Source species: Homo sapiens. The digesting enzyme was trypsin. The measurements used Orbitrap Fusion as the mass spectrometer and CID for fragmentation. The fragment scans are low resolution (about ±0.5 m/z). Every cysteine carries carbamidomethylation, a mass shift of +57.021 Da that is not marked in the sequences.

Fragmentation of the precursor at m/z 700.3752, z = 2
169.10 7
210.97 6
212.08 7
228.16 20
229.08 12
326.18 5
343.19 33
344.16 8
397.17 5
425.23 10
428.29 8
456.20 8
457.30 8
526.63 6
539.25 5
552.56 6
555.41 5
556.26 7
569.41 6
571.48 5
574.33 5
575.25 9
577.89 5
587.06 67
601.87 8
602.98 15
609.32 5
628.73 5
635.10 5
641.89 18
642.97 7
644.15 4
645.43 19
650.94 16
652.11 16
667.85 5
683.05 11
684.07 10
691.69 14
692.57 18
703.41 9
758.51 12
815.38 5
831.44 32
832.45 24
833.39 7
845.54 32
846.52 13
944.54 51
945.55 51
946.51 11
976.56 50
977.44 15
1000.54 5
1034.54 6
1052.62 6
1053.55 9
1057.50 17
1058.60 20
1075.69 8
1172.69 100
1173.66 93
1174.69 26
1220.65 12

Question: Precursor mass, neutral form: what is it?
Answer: That works out to 1398.736 Da: (m/z − 1.00728) × 2.

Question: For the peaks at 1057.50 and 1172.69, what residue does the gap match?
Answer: Gap: 115.19 | Match: aspartate (D) | Residue mass: 115.03

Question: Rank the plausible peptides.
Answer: VQDILEQNEALK, near certain, 99%

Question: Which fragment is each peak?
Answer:
- 228.16: b2
- 326.18: b3-17
- 343.19: b3
- 428.29: a4
- 456.20: b4
- 556.26: y5-18
- 569.41: b5
- 574.33: y5
- 577.89: y10-18^2+
- 587.06: y10^2+
- 641.89: y11-18^2+
- 650.94: y11^2+
- 691.69: prec-18^2+
- 831.44: y7
- 944.54: y8
- 1052.62: b9-17
- 1057.50: y9
- 1172.69: y10
- 1173.66: y10 isotope